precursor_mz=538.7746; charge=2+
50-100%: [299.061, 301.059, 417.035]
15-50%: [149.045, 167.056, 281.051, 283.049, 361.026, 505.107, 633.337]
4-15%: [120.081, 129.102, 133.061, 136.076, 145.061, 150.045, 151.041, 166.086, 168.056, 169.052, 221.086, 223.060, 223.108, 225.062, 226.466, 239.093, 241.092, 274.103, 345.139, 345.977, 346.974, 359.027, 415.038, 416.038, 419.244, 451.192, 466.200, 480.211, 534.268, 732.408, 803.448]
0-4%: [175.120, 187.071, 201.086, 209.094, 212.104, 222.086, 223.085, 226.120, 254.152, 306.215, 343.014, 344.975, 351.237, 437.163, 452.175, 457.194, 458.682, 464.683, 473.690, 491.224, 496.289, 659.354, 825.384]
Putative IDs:
  SGEAVVDMLR (strong)
Chemical formula: C44H77N13O16S; Theoretical neutral mass: 1075.5332 Da; Cleavages seen: 7 of 9; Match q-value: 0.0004
Marked peaks:
  145.061 b2
  175.120 y1
  274.103 b3
  345.139 b4
  419.244 y3
  534.268 y4
  633.337 y5
  732.408 y6
  803.448 y7

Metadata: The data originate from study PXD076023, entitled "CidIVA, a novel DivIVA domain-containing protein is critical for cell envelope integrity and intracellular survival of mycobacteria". Sample conditions: organism: Mycobacterium smegmatis; material: cell lysate immunoprecipitate; treatment: anti-FLAG pull-down; time: 12 h growth. The enzyme used for digestion was trypsin. MS instrument: orbitrap | fragmentation: HCD.